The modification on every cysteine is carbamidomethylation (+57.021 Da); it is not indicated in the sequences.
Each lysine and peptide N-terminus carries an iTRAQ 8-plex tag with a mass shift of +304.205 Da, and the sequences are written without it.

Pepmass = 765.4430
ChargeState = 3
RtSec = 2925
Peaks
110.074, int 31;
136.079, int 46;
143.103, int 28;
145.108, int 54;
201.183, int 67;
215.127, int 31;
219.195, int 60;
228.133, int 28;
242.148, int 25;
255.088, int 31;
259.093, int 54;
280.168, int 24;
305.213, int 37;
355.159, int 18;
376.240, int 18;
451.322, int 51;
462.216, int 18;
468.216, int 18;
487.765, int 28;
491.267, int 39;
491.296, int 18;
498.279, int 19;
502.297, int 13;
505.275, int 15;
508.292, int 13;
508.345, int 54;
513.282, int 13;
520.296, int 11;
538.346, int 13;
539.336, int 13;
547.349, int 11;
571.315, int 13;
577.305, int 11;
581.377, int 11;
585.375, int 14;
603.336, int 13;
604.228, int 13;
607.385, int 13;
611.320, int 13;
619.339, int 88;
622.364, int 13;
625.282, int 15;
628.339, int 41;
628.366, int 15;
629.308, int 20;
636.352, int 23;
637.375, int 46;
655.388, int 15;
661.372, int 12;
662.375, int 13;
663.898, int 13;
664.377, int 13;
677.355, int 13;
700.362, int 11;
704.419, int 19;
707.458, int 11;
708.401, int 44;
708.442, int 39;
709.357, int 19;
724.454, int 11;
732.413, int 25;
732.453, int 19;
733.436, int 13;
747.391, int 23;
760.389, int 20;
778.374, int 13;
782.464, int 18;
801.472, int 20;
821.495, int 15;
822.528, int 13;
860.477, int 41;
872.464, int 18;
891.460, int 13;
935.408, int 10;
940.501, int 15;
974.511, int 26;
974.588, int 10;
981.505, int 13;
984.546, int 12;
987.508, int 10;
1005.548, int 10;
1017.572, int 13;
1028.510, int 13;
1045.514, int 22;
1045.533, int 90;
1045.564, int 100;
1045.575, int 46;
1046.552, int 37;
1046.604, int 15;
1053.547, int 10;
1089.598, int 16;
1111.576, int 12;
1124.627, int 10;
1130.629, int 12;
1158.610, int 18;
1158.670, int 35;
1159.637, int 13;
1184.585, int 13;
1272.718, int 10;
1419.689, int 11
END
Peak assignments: intact tag = 305.21; y1 = 451.32; b2 = 491.27; y2 = 508.35; b3 = 619.34; y3 = 637.38; a4 = 704.42; b4 = 732.41; y5 = 821.50; b5 = 860.48; b6 = 974.51; b7 = 1045.56
Proposed sequence: ADQIQNAILTTIAEGK [very strong]
Modifications: only the fixed ones; Mass error: -1.4 ppm; Explained intensity: 23%; Bonds covered: 10 of 15; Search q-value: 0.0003; Source protein: Isopropylmalate dehydrogenase-like domain-containing protein (Ahy_A02g005503, A0A445E6U6); Protein positions: 330-345; Precursor neutral mass: 2293.307 Da; Residues whose order the peaks leave open: A1-D2, I8-T11, I12-A13

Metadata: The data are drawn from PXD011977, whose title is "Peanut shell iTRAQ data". Sample source (organism): Arachis hypogaea. Protease for the digest: trypsin. Spectra from TripleTOF 5600.